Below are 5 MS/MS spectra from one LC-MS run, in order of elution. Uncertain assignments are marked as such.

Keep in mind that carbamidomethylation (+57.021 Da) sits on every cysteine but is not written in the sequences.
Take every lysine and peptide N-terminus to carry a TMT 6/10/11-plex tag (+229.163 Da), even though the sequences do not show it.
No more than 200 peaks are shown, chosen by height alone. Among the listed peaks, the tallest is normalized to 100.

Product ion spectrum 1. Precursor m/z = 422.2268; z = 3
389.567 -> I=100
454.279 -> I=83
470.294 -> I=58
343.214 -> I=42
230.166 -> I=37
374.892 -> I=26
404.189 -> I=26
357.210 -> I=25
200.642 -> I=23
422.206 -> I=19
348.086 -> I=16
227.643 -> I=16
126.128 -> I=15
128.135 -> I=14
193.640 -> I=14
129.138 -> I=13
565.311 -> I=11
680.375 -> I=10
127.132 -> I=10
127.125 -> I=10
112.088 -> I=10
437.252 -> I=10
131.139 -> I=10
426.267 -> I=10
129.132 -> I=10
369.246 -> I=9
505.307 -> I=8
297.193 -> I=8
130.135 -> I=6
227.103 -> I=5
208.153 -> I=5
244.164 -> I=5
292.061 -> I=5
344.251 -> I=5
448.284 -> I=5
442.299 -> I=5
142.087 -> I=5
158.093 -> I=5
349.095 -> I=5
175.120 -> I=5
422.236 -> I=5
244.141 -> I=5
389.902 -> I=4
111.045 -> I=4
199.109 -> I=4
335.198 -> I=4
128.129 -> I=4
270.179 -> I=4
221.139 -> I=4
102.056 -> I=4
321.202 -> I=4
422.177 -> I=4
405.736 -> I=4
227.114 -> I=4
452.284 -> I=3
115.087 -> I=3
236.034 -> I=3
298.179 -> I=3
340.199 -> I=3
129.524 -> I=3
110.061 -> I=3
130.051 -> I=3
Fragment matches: imm. E 102.06, imm. R-NH3 112.09, tag reporter 126.13, tag reporter 127.13, tag reporter 127.13, tag reporter 128.13, tag reporter 128.14, tag reporter 129.13, tag reporter 129.14, tag reporter 130.14, tag reporter 131.14, y1-NH3 158.09, y1 175.12, b1++ 193.64, int TP 199.11, int PE 227.10, y4-H3PO4++ 227.64, y2-H3PO4 244.14, b2++ 244.16, b4++ 357.21, precursor-H3PO4+++ 389.57, precursor-H3PO4+++ M+1 389.90, b5++ 405.74, y4-H3PO4 454.28, b2-NH3 470.29, y6-H3PO4 680.38
ID: RTPEPLS(ph)R
Estimated confidence: probable, 90%

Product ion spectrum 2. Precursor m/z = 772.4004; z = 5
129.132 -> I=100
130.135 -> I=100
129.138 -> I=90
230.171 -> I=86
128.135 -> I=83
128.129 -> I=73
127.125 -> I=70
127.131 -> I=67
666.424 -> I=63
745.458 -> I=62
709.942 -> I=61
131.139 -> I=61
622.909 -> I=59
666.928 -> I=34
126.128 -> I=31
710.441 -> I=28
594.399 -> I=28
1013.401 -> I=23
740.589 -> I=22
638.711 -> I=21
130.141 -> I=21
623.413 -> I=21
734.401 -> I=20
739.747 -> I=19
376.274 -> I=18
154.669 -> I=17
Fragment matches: tag reporter 126.13, tag reporter 127.13, tag reporter 127.13, tag reporter 128.13, tag reporter 128.14, tag reporter 129.13, tag reporter 129.14, tag reporter 130.14, tag reporter 130.14, tag reporter 131.14, whole tag 230.17, y1 376.27, y8++ 594.40, y9++ 622.91, y9++ M+1 623.41, y10++ 666.42, y10++ M+1 666.93, y11++ 709.94, y11++ M+1 710.44, y12++ 745.46
ID: NNTAKNHPGS(ph)DTS(ph)PEAEASSGGGGVALKK
Estimated confidence: unlikely, 10%
Alternative assignments: NNT(ph)AKNHPGSDTS(ph)PEAEASSGGGGVALKK (unlikely, 10%); NNTAKNHPGSDT(ph)S(ph)PEAEASSGGGGVALKK (unlikely, 10%); NNTAKNHPGSDTS(ph)PEAEAS(ph)SGGGGVALKK (unlikely, 5%)

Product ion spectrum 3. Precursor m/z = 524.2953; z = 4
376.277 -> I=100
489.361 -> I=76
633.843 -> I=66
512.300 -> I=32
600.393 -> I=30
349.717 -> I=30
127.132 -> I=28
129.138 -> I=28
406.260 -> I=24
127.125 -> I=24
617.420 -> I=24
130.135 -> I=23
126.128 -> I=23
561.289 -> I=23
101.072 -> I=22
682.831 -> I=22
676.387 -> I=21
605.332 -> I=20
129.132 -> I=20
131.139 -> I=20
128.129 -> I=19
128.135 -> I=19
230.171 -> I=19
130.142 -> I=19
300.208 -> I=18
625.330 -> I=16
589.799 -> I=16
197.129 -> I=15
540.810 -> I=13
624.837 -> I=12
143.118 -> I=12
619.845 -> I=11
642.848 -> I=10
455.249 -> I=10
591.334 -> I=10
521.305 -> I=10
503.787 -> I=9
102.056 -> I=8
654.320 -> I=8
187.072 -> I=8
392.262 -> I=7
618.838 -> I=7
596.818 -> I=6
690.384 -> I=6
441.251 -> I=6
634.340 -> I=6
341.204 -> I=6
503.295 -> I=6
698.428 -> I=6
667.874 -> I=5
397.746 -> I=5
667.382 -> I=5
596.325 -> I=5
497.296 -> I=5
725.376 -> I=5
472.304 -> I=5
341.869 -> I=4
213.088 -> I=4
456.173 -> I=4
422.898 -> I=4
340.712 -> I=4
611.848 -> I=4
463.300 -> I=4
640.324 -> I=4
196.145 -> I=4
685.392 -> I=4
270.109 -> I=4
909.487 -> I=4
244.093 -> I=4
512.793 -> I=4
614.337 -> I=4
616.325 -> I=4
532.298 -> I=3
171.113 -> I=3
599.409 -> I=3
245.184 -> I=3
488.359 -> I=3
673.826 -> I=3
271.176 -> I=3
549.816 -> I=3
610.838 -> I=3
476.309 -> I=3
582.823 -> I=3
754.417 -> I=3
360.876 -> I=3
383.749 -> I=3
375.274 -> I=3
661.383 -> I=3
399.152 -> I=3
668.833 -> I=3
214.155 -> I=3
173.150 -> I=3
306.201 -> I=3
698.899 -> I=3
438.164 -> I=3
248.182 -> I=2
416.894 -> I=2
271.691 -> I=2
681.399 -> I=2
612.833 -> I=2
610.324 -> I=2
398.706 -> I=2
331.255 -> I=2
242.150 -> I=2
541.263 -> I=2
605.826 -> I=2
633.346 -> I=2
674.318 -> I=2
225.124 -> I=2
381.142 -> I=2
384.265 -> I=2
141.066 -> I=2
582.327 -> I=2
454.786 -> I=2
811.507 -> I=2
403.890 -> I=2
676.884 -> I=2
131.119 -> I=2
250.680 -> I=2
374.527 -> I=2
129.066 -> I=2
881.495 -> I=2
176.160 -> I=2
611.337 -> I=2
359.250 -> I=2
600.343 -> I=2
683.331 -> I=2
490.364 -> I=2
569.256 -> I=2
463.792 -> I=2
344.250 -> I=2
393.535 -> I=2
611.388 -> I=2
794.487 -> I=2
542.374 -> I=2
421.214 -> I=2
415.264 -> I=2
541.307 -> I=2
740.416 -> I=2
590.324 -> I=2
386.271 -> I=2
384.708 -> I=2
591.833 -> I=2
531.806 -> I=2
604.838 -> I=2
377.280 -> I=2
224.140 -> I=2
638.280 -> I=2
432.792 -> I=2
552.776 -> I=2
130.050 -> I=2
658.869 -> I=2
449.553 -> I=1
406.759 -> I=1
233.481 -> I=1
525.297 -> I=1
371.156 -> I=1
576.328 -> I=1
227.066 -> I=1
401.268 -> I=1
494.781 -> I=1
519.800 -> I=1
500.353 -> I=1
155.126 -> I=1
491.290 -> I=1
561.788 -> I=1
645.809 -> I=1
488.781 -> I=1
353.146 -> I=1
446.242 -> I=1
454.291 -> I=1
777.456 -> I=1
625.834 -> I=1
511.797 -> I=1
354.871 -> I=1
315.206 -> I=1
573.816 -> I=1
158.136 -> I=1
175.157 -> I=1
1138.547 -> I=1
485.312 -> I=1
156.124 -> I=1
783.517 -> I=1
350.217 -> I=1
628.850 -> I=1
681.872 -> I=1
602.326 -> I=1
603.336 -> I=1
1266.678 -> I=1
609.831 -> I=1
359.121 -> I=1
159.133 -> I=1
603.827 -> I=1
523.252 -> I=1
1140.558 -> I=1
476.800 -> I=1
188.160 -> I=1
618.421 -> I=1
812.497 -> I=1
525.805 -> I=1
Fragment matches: no ion series assigned
ID: no confident match

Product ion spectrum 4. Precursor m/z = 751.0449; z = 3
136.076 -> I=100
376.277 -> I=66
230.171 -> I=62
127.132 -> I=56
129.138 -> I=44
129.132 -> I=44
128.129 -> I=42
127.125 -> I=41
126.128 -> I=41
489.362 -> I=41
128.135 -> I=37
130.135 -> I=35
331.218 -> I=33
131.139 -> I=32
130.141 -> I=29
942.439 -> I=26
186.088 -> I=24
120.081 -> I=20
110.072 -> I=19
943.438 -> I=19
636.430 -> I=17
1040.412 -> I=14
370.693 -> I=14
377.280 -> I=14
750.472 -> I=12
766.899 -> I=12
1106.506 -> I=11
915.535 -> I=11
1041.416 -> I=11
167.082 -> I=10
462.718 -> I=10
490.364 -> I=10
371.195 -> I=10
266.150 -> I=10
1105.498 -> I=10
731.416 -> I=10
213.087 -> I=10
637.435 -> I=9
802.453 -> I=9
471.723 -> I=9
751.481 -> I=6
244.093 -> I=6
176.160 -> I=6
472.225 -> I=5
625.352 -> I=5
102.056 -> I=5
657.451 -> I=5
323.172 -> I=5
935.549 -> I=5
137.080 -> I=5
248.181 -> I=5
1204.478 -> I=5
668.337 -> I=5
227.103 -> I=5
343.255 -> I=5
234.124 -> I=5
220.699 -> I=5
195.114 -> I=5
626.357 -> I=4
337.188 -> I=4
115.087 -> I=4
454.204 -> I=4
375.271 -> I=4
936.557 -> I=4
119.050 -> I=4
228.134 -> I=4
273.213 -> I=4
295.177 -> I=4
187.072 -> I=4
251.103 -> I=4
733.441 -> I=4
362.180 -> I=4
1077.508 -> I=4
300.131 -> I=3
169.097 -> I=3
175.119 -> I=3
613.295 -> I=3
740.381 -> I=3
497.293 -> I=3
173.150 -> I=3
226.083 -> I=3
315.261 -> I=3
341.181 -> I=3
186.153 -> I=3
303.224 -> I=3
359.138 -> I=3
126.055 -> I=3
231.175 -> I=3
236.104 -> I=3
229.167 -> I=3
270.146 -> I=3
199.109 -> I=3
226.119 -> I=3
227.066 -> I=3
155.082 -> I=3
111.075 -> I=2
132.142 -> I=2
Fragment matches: imm. F 120.08, tag reporter 126.13, tag reporter 127.13, tag reporter 127.13, tag reporter 128.13, tag reporter 128.14, tag reporter 129.13, tag reporter 129.14, tag reporter 130.14, tag reporter 130.14, tag reporter 131.14, tag reporter M+1 132.14, imm. Y 136.08, imm. Y M+1 137.08, int NA 186.09, int IN 228.13, whole tag 230.17, whole tag M+1 231.18, int QD 244.09, int NAN 300.13, a1 303.22, b1 331.22, y1 376.28, y1 M+1 377.28, y2 489.36, y2 M+1 490.36, b3-H3PO4 497.29, b4-H3PO4 625.35, b4-H3PO4 M+1 626.36, y3 636.43, y3 M+1 637.44, y4-NH3 733.44, b5-H3PO4 740.38, y6 935.55, y6 M+1 936.56, b7-H3PO4 942.44, b7-H3PO4 M+1 943.44, b7 1040.41, b7 M+1 1041.42, b8-H3PO4 1105.50, b8-H3PO4 M+1 1106.51
ID: TPS(ph)QDSDYINANFIK
Estimated confidence: probable, 95%

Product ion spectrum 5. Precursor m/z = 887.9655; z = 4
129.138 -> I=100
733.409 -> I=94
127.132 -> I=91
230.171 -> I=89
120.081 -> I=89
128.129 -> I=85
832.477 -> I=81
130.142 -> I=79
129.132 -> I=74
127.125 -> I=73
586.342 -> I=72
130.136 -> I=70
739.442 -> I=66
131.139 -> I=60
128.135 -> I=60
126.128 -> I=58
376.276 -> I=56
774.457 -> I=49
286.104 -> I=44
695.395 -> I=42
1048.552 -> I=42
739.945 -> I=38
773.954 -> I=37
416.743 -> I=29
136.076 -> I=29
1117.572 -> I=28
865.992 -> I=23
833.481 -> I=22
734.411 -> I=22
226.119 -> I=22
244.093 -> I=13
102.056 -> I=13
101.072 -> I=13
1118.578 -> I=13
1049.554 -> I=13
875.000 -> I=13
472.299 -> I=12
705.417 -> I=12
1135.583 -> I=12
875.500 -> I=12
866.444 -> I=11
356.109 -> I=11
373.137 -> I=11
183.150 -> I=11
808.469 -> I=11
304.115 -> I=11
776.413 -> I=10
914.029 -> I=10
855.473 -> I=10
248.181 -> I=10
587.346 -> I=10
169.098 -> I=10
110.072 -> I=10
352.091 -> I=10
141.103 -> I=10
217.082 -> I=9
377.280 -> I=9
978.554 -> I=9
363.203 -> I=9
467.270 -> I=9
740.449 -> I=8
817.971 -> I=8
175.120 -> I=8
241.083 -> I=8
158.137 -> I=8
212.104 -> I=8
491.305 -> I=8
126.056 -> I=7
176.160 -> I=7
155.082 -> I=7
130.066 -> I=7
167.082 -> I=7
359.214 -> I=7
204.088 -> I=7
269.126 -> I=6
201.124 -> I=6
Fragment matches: imm. Q 101.07, imm. E 102.06, imm. F 120.08, tag reporter 126.13, tag reporter 127.13, tag reporter 127.13, tag reporter 128.13, tag reporter 128.14, tag reporter 129.13, tag reporter 129.14, tag reporter 130.14, tag reporter 130.14, tag reporter 131.14, int VT 201.12, int TD 217.08, whole tag 230.17, int DQ 244.09, b1 359.21, int DQE 373.14, y1 376.28, y1 M+1 377.28, b2 472.30, y2 491.31, b3 586.34, b3 M+1 587.35, y4 695.40, a4 705.42, b4 733.41, b4 M+1 734.41, y9++ 739.44, y9++ M+1 739.95, y9++ M+2 740.45, y10-H2O++ 773.95, y10-H2O++ M+1 774.46, y11-NH3++ 817.97, b5 832.48, b5 M+1 833.48, y12-H2O++ 865.99, y12++ 875.00, y12++ M+1 875.50, b7 1048.55, b7 M+1 1049.55, b8-H3PO4 1117.57, b8-H3PO4 M+1 1118.58
ID: ELNFVTDS(ph)VDQELPSSPKQTVGFDK as its M+1 isotope
Estimated confidence: probable, 90%

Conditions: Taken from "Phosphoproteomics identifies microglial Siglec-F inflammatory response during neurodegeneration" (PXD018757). The sample was prepared from Mus musculus. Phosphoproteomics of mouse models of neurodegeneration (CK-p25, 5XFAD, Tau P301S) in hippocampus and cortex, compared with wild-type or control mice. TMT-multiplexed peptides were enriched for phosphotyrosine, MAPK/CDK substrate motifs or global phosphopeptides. Conditions of this sample: method: TMT labelled, phosphopeptide enrichment, LC-MS/MS. Peptides were generated by digestion with trypsin. Fragmentation mode: HCD.